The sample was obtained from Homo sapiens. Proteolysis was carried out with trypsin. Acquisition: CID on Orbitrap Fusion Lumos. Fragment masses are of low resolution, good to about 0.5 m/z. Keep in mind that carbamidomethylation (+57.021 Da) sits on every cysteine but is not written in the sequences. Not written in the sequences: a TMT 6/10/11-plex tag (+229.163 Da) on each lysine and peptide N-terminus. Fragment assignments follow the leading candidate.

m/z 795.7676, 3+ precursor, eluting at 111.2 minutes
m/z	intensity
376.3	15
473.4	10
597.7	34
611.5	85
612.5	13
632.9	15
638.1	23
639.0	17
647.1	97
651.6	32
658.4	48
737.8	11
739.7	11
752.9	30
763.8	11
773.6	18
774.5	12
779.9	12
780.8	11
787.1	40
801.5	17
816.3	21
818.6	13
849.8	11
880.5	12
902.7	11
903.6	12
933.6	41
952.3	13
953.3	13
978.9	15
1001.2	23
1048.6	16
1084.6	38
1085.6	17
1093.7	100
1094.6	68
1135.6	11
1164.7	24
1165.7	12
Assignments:
mz,ion
1093.7,y10
1164.7,y11 +A
651.6,y12(2+) +H
801.5,b5
1084.6,b8 +PAN[Deamidated]
611.5,b9(2+) +H
647.1,b10(2+) +A
816.3,b13(2+) +PLQ
1001.2,b17(2+)
1048.6,b18-H2O(2+)
773.6,a5
880.5,b14(2+) or b6-H2O
1085.6,b8 M+1
1094.6,y10 M+1
1165.7,y11 M+1
Plausible peptides:
1. NLALCPAN[Deamidated]HAPLQEAAVIPR (fairly high, 85%)
Elemental formula: C102[13C]4H174N29[15N]O30S
Monoisotopic mass: 2384.2837 Da
Bond coverage: 6 of 19
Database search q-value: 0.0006
Protein's organism: Homo sapiens
Observed mass: 2384.281 Da
Residues whose order the peaks leave open: N1-C5, P6-N8, P11-Q13, E14-V17, I18-R20